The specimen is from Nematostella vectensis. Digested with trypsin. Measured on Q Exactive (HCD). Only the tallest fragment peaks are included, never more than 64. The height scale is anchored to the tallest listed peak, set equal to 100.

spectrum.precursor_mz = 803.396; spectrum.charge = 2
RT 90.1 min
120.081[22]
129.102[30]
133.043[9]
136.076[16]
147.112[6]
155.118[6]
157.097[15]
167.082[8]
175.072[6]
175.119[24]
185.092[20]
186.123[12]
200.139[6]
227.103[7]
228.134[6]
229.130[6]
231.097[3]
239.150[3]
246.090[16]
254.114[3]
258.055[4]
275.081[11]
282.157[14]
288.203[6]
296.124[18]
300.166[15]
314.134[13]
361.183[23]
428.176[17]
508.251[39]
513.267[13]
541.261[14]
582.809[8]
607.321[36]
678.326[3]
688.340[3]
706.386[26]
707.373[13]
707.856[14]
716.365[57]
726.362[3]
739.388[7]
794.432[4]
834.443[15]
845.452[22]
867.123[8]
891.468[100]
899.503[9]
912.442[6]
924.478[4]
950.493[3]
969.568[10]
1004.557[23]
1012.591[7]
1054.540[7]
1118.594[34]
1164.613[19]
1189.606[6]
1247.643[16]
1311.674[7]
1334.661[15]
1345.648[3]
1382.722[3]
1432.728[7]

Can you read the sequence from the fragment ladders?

The precursor sits at m/z 803.396 with charge 2+, so the neutral mass is 1604.777 Da.

y-ion series, C-terminus onward, starting at 19.018 (water plus a proton):
y1 175.119: +156.101 = R
y(n) 361.183: +186.064 = possibly W, or A + D, or E + G (order not shown)
y(n) 508.251: +147.068 = F
y(n) 607.321: +99.070 = V
y(n) 706.386: +99.065 = V
y(n) 834.443: +128.057 = Q
y(n) 891.468: +57.025 = G
y(n) 1004.557: +113.089 = L/I
y(n) 1118.594: +114.037 = N
y(n) 1247.643: +129.049 = E
y(n) 1334.661: +87.018 = S
Remaining mass between the last y ion and MH+: 271.12 = possibly D + R (order not shown)

What the steps support is <gap 271.12>SENLGQVVF<gap 186.064>R; they leave the rest open. L = Leu or Ile.

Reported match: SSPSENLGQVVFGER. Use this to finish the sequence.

271.12 = SSP (calculated 271.117)
186.064 = GE (calculated 186.064)
Peptide mass: 1604.779 Da (calculated).

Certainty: 99%
Fragment annotation:
- 891.468: y_8
- 716.365: y_13++
- 508.251: y_4
- 607.321: y_5
- 1118.594: y_10
- 706.386: y_6
- 175.119: y_1
- 1004.557: y_9
- 361.183: y_3
- 120.081: immonium F
- 185.092: internal SP
- 296.124: internal PSE-H2O
- 428.176: internal PSEN
- 1247.643: y_11
- 834.443: y_7
- 157.097: internal SP-CO
- 1334.661: y_12
- 707.856: y_13-NH3++
- 541.261: internal PSENL
- 314.134: internal PSE
- 167.082: internal SP-H2O
- 228.134: internal NL
- 175.072: b_2
- 200.139: internal NL-CO
- 254.114: b_3-H2O